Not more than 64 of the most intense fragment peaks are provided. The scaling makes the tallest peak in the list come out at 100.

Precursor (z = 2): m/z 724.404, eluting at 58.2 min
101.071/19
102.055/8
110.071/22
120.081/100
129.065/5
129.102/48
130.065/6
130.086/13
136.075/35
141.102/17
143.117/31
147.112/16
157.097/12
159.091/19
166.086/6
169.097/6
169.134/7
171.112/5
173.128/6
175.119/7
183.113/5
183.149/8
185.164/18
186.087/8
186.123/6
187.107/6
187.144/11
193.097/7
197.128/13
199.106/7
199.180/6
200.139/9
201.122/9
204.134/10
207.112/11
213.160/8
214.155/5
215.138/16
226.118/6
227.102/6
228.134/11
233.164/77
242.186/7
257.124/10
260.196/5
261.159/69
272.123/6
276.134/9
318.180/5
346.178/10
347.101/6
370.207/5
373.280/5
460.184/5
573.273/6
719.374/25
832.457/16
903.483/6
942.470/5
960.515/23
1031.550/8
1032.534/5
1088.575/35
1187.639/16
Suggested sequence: FLVGAGAIGC(cam)ELLK (very strong, 99%)
Chemical formula: C66H110N16O18S; Theoretical neutral mass: 1446.7905 Da; Explained intensity: 65%; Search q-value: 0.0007; Residues the ladder does not order: F1-L2, G6-A7, G9-E11
Annotated peaks:
147.112 y1
260.196 y2
373.280 y3
719.374 y6
832.457 y7
960.515 y9
1031.550 y10
1088.575 y11
1187.639 y12
261.159 b2
129.102 y1-H2O
130.086 y1-NH3
242.186 y2-H2O
233.164 a2
101.071 internal GA-CO
129.065 internal GA
143.117 internal IG-CO
157.097 internal VG
171.112 internal IG
185.164 internal LV-CO
186.087 internal GAG
213.160 internal LV
228.134 internal VGA
257.124 internal GAGA
347.101 internal GC(cam)E
460.184 internal IGC(cam)E
102.055 Imm-E
120.081 Imm-F

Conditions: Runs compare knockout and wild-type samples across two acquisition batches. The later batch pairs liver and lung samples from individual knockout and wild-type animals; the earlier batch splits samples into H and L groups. Sample conditions: genotype: wild type; material: lung. Digested with trypsin. The data were collected using HCD fragmentation.